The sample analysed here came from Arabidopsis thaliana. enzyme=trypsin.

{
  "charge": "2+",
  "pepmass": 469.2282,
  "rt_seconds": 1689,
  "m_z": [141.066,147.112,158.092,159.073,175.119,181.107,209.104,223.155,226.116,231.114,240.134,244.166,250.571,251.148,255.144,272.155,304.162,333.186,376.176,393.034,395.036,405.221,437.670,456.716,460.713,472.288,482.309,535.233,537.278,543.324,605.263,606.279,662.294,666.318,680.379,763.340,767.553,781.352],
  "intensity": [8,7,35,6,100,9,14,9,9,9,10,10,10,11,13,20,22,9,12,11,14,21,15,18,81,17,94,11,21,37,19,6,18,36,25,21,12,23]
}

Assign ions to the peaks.
y1 +R 175.119, y3 +GT 333.186, y5 +GF 537.278, y6 +E 666.318, y7 +D 781.352, b5 605.263, b6 +G 662.294, b7 +T 763.340, y1-NH3 158.092, p-NH3^2 460.713

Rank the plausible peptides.
RDEGFGTR (confidence 99%)